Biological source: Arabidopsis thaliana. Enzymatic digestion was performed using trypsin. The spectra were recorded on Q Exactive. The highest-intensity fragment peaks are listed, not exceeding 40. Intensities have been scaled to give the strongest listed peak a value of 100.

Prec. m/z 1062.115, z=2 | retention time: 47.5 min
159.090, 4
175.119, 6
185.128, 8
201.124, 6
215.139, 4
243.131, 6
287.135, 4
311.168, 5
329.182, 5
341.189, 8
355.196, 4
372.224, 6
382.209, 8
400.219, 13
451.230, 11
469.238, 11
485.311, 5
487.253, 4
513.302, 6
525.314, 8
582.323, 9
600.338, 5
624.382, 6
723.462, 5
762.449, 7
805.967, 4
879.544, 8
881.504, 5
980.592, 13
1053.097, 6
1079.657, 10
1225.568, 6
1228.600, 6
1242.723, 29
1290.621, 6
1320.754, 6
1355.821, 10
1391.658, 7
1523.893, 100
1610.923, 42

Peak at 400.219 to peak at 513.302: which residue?
The separation is 113.083, consistent with leucine or isoleucine (L/I) at residue mass 113.084.

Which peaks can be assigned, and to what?
b2	185.128
internal LS	201.124
internal AGSA	287.135
b4-H2O	311.168
b4	329.182
y3	341.189
a5	372.224
b5-H2O	382.209
b5	400.219
a6	485.311
b6	513.302
y5	525.314
b7-H2O	582.323
b7	600.338
y6	624.382
y15^2	762.449
y16^2	805.967
y9	879.544
b10	881.504
y10	980.592
precursor-H2O^2	1053.097
y11	1079.657
y12	1242.723
y13	1355.821
y15	1523.893
y16	1610.923

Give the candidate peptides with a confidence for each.
LAGSALSPAIYVTGVVVALHGK
Assignment confidence: 99%
Competing matches: none found

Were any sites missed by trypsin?
No.

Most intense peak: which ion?
The peak at m/z 1523.893 belongs to y15, i.e. the last 15 residues (PAIYVTGVVVALHGK), charge 1+.

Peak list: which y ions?
y3, y5, y6, y9, y10, y11, y12, y13, y15 and y16.

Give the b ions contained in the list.
b2, b4, b5, b6, b7 and b10.